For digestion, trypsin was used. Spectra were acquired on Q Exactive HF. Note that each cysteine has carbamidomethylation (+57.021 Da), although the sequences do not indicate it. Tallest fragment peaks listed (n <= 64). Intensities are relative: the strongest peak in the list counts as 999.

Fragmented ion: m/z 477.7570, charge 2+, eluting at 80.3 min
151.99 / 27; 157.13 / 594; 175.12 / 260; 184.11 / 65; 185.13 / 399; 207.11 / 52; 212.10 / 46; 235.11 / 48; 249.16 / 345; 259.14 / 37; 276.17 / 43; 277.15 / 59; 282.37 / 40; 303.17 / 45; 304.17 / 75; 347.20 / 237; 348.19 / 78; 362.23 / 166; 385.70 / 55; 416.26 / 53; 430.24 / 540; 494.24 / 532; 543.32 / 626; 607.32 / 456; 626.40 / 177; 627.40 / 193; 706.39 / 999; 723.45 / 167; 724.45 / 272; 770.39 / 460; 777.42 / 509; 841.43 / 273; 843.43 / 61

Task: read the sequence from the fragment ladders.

The 2+ precursor ion, m/z 477.7570, has neutral mass 953.499 Da.

y ladder (C-terminus first), start = water + proton (19.018):
y1 175.12: +156.10 = R
y2 276.17: +101.05 = T
y3 347.20: +71.03 = A
y4 494.24: +147.04 = M(+15.99)
y5 607.32: +113.08 = L/I
y6 770.39: +163.07 = Y
y7 841.43: +71.04 = A
Remaining mass between the last y ion and MH+: 113.08 = L/I

b series, N-terminal residue first, counted from a proton (1.007):
b2 185.13: +184.12 = a gap that fits A + L/I (order open)
b3 348.19: +163.06 = Y

Record: peptide LAYLM[Oxidation]ATR, matched; mass 953.500 Da, calculated. Caveat: nothing in these steps tells L from I.

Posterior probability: 99%
Peak assignments:
- 157.13: a2
- 175.12: y1
- 185.13: b2
- 207.11: internal-AY-CO
- 235.11: internal-AY
- 249.16: internal-YL-CO
- 259.14: y2-NH3
- 276.17: y2
- 277.15: internal-YL
- 304.17: y5++
- 347.20: y3
- 348.19: b3
- 385.70: y6++
- 430.24: y4-CH4SO
- 494.24: y4
- 543.32: y5-CH4SO
- 607.32: y5
- 706.39: y6-CH4SO
- 770.39: y6
- 777.42: y7-CH4SO
- 841.43: y7